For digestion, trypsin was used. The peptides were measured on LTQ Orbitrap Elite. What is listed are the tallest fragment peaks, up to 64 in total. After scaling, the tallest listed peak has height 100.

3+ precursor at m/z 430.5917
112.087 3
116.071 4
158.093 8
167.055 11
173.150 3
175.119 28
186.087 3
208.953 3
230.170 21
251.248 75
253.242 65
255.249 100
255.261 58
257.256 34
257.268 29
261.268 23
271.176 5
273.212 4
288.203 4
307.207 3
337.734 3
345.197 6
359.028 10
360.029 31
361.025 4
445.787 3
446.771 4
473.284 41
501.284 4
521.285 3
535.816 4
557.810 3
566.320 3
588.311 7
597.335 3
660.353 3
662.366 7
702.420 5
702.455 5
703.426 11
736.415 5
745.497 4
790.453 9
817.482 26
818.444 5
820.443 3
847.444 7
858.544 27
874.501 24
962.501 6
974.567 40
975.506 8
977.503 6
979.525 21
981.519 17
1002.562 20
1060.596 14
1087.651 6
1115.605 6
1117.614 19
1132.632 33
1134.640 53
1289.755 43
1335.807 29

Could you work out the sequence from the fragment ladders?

Precursor (3+) at m/z 430.5917: neutral mass 1288.753 Da.

Start at 19.018 (water plus a proton) and follow the y series from the C-terminus:
y1 175.119: +156.101 = R
y2 288.203: +113.084 = L/I
y4 473.284: +185.081 = a gap, perhaps A + N, or G + Q
y5 588.311: +115.027 = D
What is left from the last y ion to MH+: 701.45 = a gap, perhaps D + K(+229.16), after taking off the terminal +229.16

b-ion series, N-terminus onward, starting at 1.007 (a proton):
b1 345.197: +344.190 = D with the terminal +229.16
b2 702.455: +357.258 = K(+229.16)
b3 817.482: +115.027 = D
b4 874.501: +57.019 = G
b5 1002.562: +128.061 = Q
Final b -> MH+ less water: 269.19 = a gap, perhaps L/I + R

The spectrum is assigned to [TMT6plex]-DK[TMT6plex]DGQIR, calculated mass 1288.750 Da. The steps do not tell L from I, so the letters chosen there are not shown by the ladders.

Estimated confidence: 99%
Fragment annotation:
112.087 imm. R-NH3
158.093 y1-NH3
175.119 y1
230.170 tag ion
271.176 y2-NH3
288.203 y2
345.197 b1
473.284 y4
588.311 y5
702.455 b2
817.482 b3
874.501 b4
974.567 a5
1002.562 b5
1289.755 prec